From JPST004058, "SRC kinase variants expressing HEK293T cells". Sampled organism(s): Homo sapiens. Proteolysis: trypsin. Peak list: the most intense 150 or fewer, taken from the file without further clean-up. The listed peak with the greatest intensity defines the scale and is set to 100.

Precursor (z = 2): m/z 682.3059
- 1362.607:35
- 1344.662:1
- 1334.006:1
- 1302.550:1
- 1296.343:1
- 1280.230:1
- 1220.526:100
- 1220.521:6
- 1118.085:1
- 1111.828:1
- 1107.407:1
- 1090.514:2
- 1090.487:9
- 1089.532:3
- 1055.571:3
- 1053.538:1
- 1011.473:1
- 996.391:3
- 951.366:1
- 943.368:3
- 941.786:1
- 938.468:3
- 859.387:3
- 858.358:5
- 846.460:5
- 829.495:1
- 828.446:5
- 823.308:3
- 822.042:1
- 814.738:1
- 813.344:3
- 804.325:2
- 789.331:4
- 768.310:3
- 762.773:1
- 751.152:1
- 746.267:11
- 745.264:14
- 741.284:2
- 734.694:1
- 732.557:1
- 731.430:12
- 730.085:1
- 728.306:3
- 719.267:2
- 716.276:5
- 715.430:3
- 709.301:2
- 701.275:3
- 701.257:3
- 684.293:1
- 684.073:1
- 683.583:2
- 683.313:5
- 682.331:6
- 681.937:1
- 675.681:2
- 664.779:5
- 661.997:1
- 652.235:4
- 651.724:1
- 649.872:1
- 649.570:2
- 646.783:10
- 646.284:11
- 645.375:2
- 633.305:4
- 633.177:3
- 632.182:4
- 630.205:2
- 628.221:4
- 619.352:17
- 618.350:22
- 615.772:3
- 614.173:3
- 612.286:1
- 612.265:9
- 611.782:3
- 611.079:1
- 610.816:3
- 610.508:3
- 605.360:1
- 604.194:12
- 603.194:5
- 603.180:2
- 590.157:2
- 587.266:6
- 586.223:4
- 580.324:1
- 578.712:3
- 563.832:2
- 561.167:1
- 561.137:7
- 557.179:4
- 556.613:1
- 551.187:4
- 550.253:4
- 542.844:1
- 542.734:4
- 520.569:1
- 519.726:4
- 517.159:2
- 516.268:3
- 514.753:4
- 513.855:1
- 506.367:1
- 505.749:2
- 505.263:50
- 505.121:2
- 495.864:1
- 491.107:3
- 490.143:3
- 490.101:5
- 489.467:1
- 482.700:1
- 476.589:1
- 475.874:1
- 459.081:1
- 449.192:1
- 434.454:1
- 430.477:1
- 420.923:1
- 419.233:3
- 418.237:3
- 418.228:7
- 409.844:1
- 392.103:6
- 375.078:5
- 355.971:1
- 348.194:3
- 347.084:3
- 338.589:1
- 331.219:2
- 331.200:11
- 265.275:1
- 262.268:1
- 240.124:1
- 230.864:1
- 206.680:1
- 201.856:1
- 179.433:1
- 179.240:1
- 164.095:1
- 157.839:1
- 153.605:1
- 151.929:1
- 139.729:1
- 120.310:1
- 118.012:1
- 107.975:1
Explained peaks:
y3: 331.200
int(MY(ph)-CO): 347.084
int(MY(ph)): 375.078
y4: 418.228
y4 13C: 419.233
y5: 505.263
b4: 517.159
int(MY(ph)DI): 603.194
int(MY(ph)DI) 13C: 604.194
b5-H2O: 614.173
y6: 618.350
y6 13C: 619.352
b5: 632.182
y11^2+: 646.284
y11^2+ 13C: 646.783
y7: 731.430
b6: 745.264
b6 13C: 746.267
y8-H2O: 828.446
y8: 846.460
b7: 858.358
y10: 1220.526
parent: 1362.607
Peptide call: AAMY(ph)DIISSPSK isolated at M+1 [90%]
PTMs: phosphorylation on Y4 | Formula: C56H92N13O22PS | Share of listed intensity explained: 57% | Cleavages seen: 8 of 11 | Measured neutral mass: 1362.597 Da (M+1 peak) | Order not shown by the fragments: M3-Y4, P10-K12